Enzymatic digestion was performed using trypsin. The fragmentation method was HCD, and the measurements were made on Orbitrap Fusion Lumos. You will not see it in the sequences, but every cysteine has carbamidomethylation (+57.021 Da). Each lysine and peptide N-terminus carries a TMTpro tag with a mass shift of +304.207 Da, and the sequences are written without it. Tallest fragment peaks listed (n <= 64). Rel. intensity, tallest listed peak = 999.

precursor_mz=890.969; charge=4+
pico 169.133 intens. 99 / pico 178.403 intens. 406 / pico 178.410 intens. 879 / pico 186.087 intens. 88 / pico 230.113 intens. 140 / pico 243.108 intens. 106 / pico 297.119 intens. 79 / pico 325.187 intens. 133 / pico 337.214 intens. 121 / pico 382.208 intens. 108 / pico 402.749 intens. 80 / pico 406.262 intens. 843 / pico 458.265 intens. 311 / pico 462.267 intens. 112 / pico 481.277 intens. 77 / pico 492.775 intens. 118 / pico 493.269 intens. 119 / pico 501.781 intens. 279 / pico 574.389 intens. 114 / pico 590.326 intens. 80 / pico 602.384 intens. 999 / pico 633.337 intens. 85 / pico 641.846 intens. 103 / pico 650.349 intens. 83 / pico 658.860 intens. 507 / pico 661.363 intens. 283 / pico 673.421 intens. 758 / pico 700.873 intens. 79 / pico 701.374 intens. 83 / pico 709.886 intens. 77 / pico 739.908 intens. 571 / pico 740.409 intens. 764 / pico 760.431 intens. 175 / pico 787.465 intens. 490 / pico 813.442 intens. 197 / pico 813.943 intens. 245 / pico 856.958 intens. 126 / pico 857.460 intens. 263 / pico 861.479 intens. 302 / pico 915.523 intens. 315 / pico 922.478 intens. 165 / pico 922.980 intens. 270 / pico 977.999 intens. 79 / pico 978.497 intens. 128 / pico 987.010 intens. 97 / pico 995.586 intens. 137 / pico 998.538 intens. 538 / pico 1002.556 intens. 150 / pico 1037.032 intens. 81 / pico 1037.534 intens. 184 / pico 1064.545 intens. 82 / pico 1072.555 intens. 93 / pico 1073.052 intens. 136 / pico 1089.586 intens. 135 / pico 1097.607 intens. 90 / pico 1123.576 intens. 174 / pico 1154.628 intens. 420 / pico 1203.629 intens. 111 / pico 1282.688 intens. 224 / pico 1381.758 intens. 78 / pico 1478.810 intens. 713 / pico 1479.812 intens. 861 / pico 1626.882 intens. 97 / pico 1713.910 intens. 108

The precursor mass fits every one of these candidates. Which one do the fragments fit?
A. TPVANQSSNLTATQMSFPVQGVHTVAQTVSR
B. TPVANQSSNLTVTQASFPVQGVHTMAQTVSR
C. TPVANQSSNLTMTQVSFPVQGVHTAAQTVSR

A

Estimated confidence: very high, 99%
Labelled peaks:
186.09,int(AN)
230.11,int(TQ)
243.11,int(NQ)
325.19,int(PVQ)
382.21,int(PVAN)
406.26,b1
462.27,y4
481.28,int(PVQGV)
574.39,a3
590.33,y5
602.38,b3
633.34,y12-NH3(2+)
641.85,y12(2+)
661.36,y6
673.42,b4
739.91,y14(2+)
740.41,y14(2+) M+1
760.43,y7
787.47,b5
813.44,y15(2+)
813.94,y15(2+) M+1
856.96,y16(2+)
861.48,y8
915.52,b6
922.48,y17(2+)
922.98,y17(2+) M+1
978.00,y18-NH3(2+)
978.50,y18-NH3(2+) M+1
998.54,y9
1002.56,b7
1037.03,y19(2+)
1037.53,y19(2+) M+1
1072.56,y20(2+)
1073.05,y20(2+) M+1
1089.59,b8
1097.61,y10
1154.63,y11
1203.63,b9
1282.69,y12
1381.76,y13
1478.81,y14
1479.81,y14 M+1